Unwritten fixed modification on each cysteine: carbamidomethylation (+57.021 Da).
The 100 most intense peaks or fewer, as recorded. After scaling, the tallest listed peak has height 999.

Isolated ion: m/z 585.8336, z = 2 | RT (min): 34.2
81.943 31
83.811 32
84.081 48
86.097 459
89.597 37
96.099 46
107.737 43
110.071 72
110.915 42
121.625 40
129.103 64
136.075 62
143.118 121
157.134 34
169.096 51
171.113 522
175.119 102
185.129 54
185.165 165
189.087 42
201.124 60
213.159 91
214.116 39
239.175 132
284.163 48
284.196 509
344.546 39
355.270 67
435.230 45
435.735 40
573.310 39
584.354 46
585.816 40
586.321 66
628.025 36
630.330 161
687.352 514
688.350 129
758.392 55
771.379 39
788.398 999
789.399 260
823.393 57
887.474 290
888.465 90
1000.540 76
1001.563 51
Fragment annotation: 175.119 (y1 +R), 573.310 (y6), 630.330 (y7 +G), 687.352 (y8 +G), 788.398 (y9 +T), 887.474 (y10 +V), 171.113 (b2 +VA), 284.196 (b3 +L), 771.379 (y9-NH3), 435.230 (y10-H2O^2+), 143.118 (a2), 157.134 (internal-AL-CO), 185.129 (internal-AL), 185.165 (internal-LV-CO), 201.124 (internal-VT), 213.159 (internal-LV), 86.097 (Imm-L/I), 435.735 (y10-H2O^2+ M+1), 688.350 (y8 M+1), 789.399 (y9 M+1)
Potential peptides:
* VALVTGGGNGLGR (99%)
Modifications: none
Theoretical neutral mass: 1169.6517 Da
Precursor error: +0.8 ppm
Backbone bonds with an ion: 7 of 12
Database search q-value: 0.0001
Taxon: Aspergillus brasiliensis
Neutral mass: 1169.653 Da

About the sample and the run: Derived from Aspergillus brasiliensis CBS 101740. Recorded for this sample: strain: CBS 101740; material: conidia; treatment: pulsed light; dose: 1.24 J/cm2. Proteins were subjected to digestion with trypsin. Instrument of acquisition: Q Exactive HF.